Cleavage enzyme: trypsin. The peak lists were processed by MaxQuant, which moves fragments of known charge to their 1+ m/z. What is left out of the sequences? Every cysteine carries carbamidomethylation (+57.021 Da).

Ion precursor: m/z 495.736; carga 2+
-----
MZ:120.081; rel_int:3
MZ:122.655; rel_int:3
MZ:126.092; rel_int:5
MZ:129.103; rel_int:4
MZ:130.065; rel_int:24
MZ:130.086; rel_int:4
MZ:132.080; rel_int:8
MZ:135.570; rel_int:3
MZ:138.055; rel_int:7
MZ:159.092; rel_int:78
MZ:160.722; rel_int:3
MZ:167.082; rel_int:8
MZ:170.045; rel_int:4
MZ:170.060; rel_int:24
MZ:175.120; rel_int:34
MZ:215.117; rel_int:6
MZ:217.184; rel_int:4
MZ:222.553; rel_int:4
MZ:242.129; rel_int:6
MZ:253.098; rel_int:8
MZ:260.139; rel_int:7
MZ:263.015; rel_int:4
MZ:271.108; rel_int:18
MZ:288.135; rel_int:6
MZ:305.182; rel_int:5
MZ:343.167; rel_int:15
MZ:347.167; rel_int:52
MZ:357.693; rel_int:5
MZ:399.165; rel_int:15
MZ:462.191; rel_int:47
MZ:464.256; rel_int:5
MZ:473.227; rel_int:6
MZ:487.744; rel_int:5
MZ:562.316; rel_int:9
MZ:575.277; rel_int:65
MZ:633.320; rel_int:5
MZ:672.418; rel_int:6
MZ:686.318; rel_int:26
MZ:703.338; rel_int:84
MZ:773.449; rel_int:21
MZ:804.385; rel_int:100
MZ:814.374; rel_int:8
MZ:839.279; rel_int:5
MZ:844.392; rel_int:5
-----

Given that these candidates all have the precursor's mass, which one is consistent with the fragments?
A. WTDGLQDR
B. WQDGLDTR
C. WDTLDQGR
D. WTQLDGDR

D, sequence WTQLDGDR. A count of matched b and y ions gives 4 for A, 2 for B, 2 for C and 7 for D.

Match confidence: almost certain, 99%
Fragment matches:
Imm-W 159.092
y1 175.120
a2 260.139
b2 288.135
y6-H2O++ 343.167
y3 347.167
b3-NH3 399.165
y4 462.191
y5 575.277
y6-NH3 686.318
y6 703.338
y7 804.385